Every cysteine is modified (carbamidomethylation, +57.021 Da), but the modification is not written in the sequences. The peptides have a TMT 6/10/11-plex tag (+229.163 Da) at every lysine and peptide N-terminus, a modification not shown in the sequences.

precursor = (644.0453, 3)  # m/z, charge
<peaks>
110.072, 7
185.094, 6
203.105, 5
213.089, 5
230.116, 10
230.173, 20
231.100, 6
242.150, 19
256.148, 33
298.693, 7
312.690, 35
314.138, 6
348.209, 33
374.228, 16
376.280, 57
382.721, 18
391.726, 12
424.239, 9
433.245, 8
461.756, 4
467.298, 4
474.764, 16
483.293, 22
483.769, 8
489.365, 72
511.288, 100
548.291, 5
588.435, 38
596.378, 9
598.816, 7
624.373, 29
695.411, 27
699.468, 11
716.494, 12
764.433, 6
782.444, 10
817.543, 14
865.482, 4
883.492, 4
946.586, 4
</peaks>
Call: SGHLASTTETQVIK [very strong]
Molecular formula: C78[13C]8H146N20[15N]2O27
Mass error: +10.6 ppm
Intensity explained: 91%
Cleavages seen: 12 of 13
From protein: Sulfur carrier protein FdhD (fdhD, B8FZL9)
Position in protein: 2-15
Observed mass: 1929.114 Da
Order taken from the database: S1-G2
Identified fragments: immonium H 110.072; int TT-H2O 185.094; int TT 203.105; int TE-H2O 213.089; int TQ 230.116; whole tag 230.173; int TE 231.100; b3^2+ 256.148; b4^2+ 312.690; b5^2+ 348.209; b2 374.228; y1 376.280; b6-H2O^2+ 382.721; b6^2+ 391.726; b7-H2O^2+ 433.245; a3 483.293; b8-H2O^2+ 483.769; y2 489.365; b3 511.288; b9-H2O^2+ 548.291; y3 588.435; a4 596.378; b10-H2O^2+ 598.816; b4 624.373; b5 695.411; y4-NH3 699.468; y4 716.494; b6-H2O 764.433; b6 782.444; y5 817.543; b7-H2O 865.482; b7 883.492; y6 946.586

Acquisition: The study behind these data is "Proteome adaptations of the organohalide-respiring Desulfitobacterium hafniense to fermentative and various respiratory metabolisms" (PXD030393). Derived from Desulfitobacterium hafniense DCB-2. Recorded for this sample: strain: DCB-2; material: cells; extract: OFF-Gel peptide fraction; fraction: 09. Digestion: trypsin. Setup: Orbitrap Fusion Lumos, HCD.